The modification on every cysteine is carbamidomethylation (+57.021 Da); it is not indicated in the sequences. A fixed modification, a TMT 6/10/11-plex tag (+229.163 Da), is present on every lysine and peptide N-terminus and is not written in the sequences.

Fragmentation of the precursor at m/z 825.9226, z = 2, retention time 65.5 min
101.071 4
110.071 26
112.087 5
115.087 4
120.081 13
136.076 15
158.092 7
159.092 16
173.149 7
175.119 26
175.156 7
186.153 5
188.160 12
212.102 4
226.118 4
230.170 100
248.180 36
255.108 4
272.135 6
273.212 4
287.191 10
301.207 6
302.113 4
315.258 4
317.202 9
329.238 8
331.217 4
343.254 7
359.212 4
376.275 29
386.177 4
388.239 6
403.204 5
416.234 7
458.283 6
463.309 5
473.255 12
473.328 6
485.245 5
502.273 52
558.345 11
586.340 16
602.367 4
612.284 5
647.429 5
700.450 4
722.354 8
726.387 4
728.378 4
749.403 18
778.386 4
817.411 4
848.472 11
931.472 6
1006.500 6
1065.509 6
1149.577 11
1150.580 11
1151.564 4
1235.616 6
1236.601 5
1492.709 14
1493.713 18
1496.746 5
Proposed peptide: GEGIYVWDVGGNR
Chance of being right: 0.99
Formula: C71[13C]4H112N19[15N]O22
Calculated mass: 1649.8365 Da
Mass error: -3.5 ppm
Matched intensity: 54%
Backbone bonds with an ion: 9 of 12
Protein match: ornithine aminotransferase (OAT, A0A669BAJ3)
Protein positions: 67-79
Taxon: Oreochromis niloticus
Neutral mass: 1649.831 Da
Residues the ladder does not order: W7-D8, G10-N12
Matched peaks: tag ion = 230.170 | y5 = 502.273 | y1 = 175.119 | b5 = 749.403 | immonium W = 159.092 | b4 = 586.340 | immonium Y = 136.076 | b3 = 473.255 | b8 M+1 = 1150.580 | b8 = 1149.577 | a4 = 558.345 | b6 = 848.472 | b1 = 287.191 | y1-NH3 = 158.092 | b2 = 416.234 | y11 = 1235.616 | a2 = 388.239 | y2-NH3 = 272.135 | y9 = 1065.509 | y4 = 403.204 | immonium R-NH3 = 112.087 | y5-NH3 = 485.245 | parent-NH3++ = 817.411 | y4-NH3 = 386.177

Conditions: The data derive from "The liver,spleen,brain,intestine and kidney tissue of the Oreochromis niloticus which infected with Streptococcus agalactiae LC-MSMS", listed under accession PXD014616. The biological source of the sample is Oreochromis niloticus niloticus. Sample conditions: fraction: 10. Digestion was done with trypsin. Measured on Q Exactive (HCD).